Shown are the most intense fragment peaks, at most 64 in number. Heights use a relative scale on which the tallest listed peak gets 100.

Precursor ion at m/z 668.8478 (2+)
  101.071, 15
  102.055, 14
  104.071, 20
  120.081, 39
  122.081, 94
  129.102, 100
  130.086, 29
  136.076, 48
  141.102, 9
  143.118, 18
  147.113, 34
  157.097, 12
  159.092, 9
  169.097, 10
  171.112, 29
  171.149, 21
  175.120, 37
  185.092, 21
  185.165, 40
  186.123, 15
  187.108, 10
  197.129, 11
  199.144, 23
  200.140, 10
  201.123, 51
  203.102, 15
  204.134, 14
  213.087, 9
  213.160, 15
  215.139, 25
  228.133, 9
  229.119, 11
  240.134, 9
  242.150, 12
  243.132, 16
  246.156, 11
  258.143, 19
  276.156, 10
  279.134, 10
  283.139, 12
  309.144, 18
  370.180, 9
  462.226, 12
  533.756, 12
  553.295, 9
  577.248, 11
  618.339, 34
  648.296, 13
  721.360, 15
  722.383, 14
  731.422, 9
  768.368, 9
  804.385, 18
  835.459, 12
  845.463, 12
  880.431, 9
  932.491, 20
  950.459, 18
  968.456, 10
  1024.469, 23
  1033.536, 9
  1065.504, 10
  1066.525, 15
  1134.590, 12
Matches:
- TTTTSNLGMALAR: 0.99
Calculated monoisotopic mass: 1335.6816 Da
Mass error: -0.5 ppm
Intensity explained: 15%
Precursor neutral mass: 1335.681 Da
Peak identities: y1 175.120; y2 246.156; y6 618.339; y7 731.422; y8 845.463; y9 932.491; y10 1033.536; y11 1134.590; b2 203.102; b2-18 185.092; a3 276.156

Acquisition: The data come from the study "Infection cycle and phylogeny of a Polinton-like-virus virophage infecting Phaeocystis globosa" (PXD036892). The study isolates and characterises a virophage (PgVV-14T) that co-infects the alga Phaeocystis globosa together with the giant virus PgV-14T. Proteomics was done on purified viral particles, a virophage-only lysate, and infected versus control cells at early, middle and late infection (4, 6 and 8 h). Sample conditions: method: Q Exactive HF. Protein digestion was performed with trypsin. Precursor fragmentation: HCD.